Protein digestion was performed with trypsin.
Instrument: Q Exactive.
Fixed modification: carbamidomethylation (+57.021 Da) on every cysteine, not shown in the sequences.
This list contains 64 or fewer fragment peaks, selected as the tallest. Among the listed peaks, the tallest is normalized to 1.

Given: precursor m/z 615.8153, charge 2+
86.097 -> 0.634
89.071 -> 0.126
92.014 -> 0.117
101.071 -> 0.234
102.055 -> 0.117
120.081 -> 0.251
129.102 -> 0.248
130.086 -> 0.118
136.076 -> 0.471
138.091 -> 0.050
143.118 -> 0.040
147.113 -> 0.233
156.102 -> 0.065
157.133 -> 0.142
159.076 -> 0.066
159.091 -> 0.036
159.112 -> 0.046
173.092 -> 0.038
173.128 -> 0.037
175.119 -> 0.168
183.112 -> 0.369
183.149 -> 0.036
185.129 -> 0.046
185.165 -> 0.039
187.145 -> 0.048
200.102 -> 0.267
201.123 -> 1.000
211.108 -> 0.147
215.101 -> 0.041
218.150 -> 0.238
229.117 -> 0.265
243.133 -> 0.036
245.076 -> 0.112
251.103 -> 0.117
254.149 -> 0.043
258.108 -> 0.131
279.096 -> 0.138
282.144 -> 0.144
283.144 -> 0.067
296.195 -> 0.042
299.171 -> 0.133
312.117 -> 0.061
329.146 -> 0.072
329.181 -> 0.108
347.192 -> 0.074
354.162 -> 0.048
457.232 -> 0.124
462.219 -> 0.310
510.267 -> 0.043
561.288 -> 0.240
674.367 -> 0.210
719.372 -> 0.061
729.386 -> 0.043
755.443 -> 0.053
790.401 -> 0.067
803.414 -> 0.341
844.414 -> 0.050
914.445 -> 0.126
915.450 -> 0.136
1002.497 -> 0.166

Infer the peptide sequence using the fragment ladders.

The precursor ion (m/z 615.8153, charge 2+) has a neutral mass of 1229.616 Da.

Beginning at water plus a proton (19.018), read the y ions from the C-terminus:
y1 147.113: +128.095 = K
y2 218.150: +71.037 = A
y3 347.192: +129.042 = E
y4 462.219: +115.027 = D
y5 561.288: +99.069 = V
y6 674.367: +113.079 = L/I
y7 803.414: +129.047 = E
From the last y ion to the whole peptide (MH+): 427.21 = a stretch of undetermined residues

Putting the steps together: <427.21>ELVDEAK. This is not a full sequence. L stands for leucine or isoleucine, which have the same mass.

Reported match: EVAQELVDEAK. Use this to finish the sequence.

Gap 427.21 -> EVAQ (427.207)
Calculated mass 1229.614 Da; observed 1229.616 Da.

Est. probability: 99%
Fragment ions: L/I immonium 86.097; Q immonium 101.071; a1 102.055; y1-H2O 129.102; y1-NH3 130.086; y1 147.113; AQ internal 200.102; a2 201.123; b2-H2O 211.108; VD internal 215.101; y2 218.150; b2 229.117; EL internal 243.133; DE internal 245.076; QE internal 258.108; b3-H2O 282.144; VAQ internal 299.171; AQE internal 329.146; y3-H2O 329.181; y3 347.192; y8-H2O++ 457.232; y4 462.219; y5 561.288; y6 674.367; y7 803.414; y8-NH3 914.445; y8-NH3 13C 915.450